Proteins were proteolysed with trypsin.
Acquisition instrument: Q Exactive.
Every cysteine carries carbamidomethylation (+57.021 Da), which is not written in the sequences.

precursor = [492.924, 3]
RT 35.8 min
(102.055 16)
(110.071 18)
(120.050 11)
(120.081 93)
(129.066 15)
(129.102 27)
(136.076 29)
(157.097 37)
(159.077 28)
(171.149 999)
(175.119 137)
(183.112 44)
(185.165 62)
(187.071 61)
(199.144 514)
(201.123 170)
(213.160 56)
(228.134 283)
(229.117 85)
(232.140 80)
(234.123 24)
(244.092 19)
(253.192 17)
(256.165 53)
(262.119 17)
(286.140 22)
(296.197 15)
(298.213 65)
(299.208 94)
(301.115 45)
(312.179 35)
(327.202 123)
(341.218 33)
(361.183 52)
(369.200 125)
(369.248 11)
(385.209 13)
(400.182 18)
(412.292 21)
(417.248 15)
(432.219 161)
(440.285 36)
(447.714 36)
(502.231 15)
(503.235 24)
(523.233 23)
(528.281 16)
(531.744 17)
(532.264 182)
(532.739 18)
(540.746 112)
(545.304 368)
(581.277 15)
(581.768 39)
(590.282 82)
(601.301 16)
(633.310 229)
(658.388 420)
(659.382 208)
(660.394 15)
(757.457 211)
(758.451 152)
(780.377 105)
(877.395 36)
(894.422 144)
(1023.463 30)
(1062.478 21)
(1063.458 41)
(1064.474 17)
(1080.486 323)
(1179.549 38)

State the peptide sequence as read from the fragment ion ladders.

In neutral form, the 3+ precursor at m/z 492.924 has a mass of 1475.750 Da.

Here is the y series, read from the C-terminus and starting from water plus a proton (19.018):
y1 175.119: +156.101 = R
y2 312.179: +137.060 = H
y3 369.200: +57.021 = G
y4 532.264: +163.064 = Y
y5 633.310: +101.046 = T
y6 780.377: +147.067 = F
y7 894.422: +114.045 = N
y8 1023.463: +129.041 = E
y9 1080.486: +57.023 = G
y10 1179.549: +99.063 = V
From the final y ion to the whole peptide (MH+): 297.21 = an unassigned stretch

b ions: N-terminus first, starting mass one proton (1.007):
b2 199.144: +198.137 = a gap consistent with V + V
b3 298.213: +99.069 = V

Result: [gap 198.137]VVGENFTYGHR, incomplete where a mass is shown.

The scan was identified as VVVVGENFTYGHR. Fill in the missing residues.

198.137 = VV (calculated 198.137)
Whole peptide: calculated 1475.752 Da, measured 1475.750.

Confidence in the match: 99%
Matched peaks:
| m/z | ion |
|---|---|
| 171.149 | a2 |
| 199.144 | b2 |
| 1080.486 | y9 |
| 633.310 | y5 |
| 532.264 | y4 |
| 894.422 | y7 |
| 175.119 | y1 |
| 369.200 | y3 |
| 540.746 | y9^2+ |
| 780.377 | y6 |
| 120.081 | imm. F |
| 590.282 | y10^2+ |
| 298.213 | b3 |
| 187.071 | int(GE) |
| 256.165 | int(VVG) |
| 301.115 | int(GEN) |
| 1063.458 | y9-NH3 |
| 581.768 | y10-NH3^2+ |
| 1179.549 | y10 |
| 157.097 | int(VG) |
| 447.714 | y7^2+ |
| 877.395 | y7-NH3 |
| 312.179 | y2 |
| 1023.463 | y8 |
| 136.076 | imm. Y |
| 159.077 | int(GE-CO) |
| 129.102 | int(VG-CO) |
| 503.235 | y8-H2O^2+ |
| 234.123 | int(NF-CO) |
| 286.140 | int(VGE) |
| 1062.478 | y9-H2O |
| 244.092 | int(EN) |
| 110.071 | imm. H |
| 400.182 | int(VGEN) |
| 531.744 | y9-H2O^2+ |
| 262.119 | int(NF) |
| 102.055 | imm. E |
| 581.277 | y10-H2O^2+ |
| 385.209 | int(VVGE) |